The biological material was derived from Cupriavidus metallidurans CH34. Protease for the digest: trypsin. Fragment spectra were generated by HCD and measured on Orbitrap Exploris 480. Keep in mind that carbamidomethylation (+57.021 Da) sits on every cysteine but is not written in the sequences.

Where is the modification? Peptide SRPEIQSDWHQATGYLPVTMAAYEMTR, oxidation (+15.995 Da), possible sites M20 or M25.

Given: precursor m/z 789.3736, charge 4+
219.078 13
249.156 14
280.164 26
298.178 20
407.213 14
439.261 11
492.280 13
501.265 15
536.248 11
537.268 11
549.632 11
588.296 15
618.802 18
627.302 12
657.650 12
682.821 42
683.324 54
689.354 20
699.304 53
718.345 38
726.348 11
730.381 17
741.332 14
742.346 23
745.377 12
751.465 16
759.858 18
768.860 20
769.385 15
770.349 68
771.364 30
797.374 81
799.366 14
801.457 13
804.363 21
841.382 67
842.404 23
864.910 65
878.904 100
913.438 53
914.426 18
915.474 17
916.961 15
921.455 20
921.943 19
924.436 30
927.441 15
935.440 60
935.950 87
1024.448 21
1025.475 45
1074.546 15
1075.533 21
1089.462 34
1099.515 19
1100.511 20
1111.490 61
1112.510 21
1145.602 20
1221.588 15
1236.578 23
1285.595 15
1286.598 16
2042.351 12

Ion(s) y5 at 699.304, y6 at 770.349 and y7 at 841.382: match for M20, no match for M25. Answer: M20 (SRPEIQSDWHQATGYLPVTM[+15.9949]AAYEMTR).

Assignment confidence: 0.99
Labelled peaks: 219.078 int(M[+15.9949]A), 280.164 int(PVT-H2O), 298.178 int(PVT), 407.213 y3, 536.248 y4, 618.802 b10²⁺, 682.821 b11²⁺, 683.324 b11²⁺ iso1, 689.354 b18³⁺, 699.304 y5, 718.345 b12²⁺, 759.858 b13-H2O²⁺, 768.860 b13²⁺, 770.349 y6, 797.374 b14²⁺, 841.382 y7, 878.904 b15²⁺, 913.438 b8, 935.440 b16²⁺, 935.950 b16²⁺ iso1, 1025.475 y9-CH4SO, 1075.533 b19-NH3²⁺, 1089.462 y9, 1099.515 b9, 1100.511 b9 iso1, 1112.510 y19-H2O²⁺, 1221.588 y11-CH4SO, 1236.578 b10, 1285.595 y11, 1286.598 y22²⁺